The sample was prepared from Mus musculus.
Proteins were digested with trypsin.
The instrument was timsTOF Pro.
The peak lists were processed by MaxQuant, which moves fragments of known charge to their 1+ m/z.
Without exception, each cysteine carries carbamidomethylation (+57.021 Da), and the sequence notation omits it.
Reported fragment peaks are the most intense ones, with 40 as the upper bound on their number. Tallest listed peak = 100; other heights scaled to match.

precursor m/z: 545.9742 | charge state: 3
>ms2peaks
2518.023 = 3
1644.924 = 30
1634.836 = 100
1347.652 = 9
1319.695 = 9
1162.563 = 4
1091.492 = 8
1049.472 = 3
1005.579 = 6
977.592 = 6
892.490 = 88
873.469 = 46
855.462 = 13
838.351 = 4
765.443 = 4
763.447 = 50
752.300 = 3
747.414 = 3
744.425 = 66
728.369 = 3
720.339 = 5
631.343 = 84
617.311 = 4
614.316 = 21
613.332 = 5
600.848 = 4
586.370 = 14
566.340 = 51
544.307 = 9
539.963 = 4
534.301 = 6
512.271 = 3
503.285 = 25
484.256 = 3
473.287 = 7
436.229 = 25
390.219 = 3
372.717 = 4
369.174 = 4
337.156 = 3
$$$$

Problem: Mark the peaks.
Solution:
503.285,y5+
631.343,y6+
744.425,y7+
372.717,y7++
873.469,y8+
544.307,y9++
600.848,y10++
337.156,b3+
436.229,b4+
763.447,b6+
892.490,b7+
1005.579,b8+
1319.695,b11+
613.332,y6-H2O+
614.316,y6-NH3+
855.462,y8-H2O+
539.963,precursor-H2O+++

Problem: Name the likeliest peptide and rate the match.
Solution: {"HQAVLK[+86.0368]EIQDAVAK": "90%"}

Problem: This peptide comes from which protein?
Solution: Antigen peptide transporter 2 (Tap2, P36371), residues 313 to 326.

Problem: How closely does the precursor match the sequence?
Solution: Taking 545.9737 as the calculated m/z, the error equals +1.0 ppm.